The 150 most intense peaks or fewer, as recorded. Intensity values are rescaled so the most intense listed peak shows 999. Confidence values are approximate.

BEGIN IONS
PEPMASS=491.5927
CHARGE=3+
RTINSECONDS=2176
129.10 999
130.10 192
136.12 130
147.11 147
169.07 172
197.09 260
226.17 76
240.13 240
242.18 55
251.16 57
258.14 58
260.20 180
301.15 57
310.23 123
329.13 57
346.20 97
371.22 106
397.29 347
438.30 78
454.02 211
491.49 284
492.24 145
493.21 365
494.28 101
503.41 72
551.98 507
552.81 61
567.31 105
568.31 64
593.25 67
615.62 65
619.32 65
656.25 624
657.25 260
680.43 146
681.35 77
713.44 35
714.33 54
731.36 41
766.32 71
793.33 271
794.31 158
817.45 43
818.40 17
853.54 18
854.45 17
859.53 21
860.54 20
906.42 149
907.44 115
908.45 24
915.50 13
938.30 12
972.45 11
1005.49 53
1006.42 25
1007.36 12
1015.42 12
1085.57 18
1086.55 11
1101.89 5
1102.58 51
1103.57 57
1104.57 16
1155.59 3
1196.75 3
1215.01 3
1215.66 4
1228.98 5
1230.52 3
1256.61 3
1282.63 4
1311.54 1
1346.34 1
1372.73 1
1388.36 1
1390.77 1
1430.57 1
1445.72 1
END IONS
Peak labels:
ion	m/z
y3 +NGR	346.20
y5 +YF	656.25
y6 +H	793.33
y6++	397.29
y7 +L	906.42
y8 +V	1005.49
y8++	503.41
y9 +P	1102.58
y9++	551.98
b3 +(ac)-AEK	371.22
b5 +PV	567.31
b7 +LH	817.45
y7++ or y11+++	454.02
b6 or y11++	680.43
imm(Y)	136.12
y5 isotope	657.25
y6 isotope	794.31
b7 isotope	818.40
y8 isotope	1006.42
Peptide: (ac)-AEKPVLHYFNGR (0.99)
Modified residues: acetylation on the N-terminus | Bond coverage: 6 of 11 | Observed mass: 1471.756 Da | Order taken from the database: A1-K3, Y8-F9, N10-R12

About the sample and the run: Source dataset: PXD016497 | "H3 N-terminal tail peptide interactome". The sample was taken from Xenopus laevis. Sample conditions: material: egg extract; extract: biotinylated H3.3 N-terminal tail peptide pull-down, streptavidin beads. Proteins were digested with trypsin. The spectra come from Orbitrap Fusion, and fragmentation was by HCD. Expect fragment mass errors of up to 0.5 m/z.